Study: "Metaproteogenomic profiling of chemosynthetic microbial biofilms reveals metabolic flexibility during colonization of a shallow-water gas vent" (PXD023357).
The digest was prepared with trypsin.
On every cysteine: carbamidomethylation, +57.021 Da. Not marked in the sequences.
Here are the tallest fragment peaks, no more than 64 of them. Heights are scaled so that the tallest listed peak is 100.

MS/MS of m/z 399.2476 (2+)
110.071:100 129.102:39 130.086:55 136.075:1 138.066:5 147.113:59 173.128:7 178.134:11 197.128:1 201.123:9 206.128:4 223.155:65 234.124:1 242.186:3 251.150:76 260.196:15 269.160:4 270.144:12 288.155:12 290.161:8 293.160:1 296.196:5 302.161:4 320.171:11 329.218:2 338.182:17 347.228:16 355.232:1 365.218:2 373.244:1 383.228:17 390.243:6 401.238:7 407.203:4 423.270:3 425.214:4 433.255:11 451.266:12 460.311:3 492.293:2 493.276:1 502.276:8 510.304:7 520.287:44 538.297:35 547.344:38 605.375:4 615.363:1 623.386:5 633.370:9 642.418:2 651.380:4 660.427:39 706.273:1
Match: HLSLSIK 0.99
Chemical formula: C36H64N10O10
Bond coverage: 6 of 6
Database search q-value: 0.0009
Observed mass: 796.481 Da
Fragment annotation:
110.071 100 imm. H
129.102 39 y1-H2O
130.086 55 y1-NH3
136.075 1 unassigned
138.066 5 unassigned
147.113 59 y1
173.128 7 LS-CO internal
178.134 11 unassigned
197.128 1 unassigned
201.123 9 LS internal
206.128 4 unassigned
223.155 65 a2
234.124 1 unassigned
242.186 3 y2-H2O
251.150 76 b2
260.196 15 y2
269.160 4 unassigned
270.144 12 SLS-H2O internal
288.155 12 SLS internal
290.161 8 unassigned
293.160 1 unassigned
296.196 5 unassigned
302.161 4 unassigned
320.171 11 b3-H2O
329.218 2 y3-H2O
338.182 17 b3
347.228 16 y3
355.232 1 unassigned
365.218 2 unassigned
373.244 1 unassigned
383.228 17 unassigned
390.243 6 p-H2O^2
401.238 7 LSLS internal
407.203 4 unassigned
423.270 3 a4
425.214 4 unassigned
433.255 11 b4-H2O
451.266 12 b4
460.311 3 y4
492.293 2 unassigned
493.276 1 unassigned
502.276 8 unassigned
510.304 7 a5
520.287 44 b5-H2O
538.297 35 b5
547.344 38 y5
605.375 4 unassigned
615.363 1 unassigned
623.386 5 a6
633.370 9 b6-H2O
642.418 2 y6-H2O
651.380 4 b6
660.427 39 y6
706.273 1 unassigned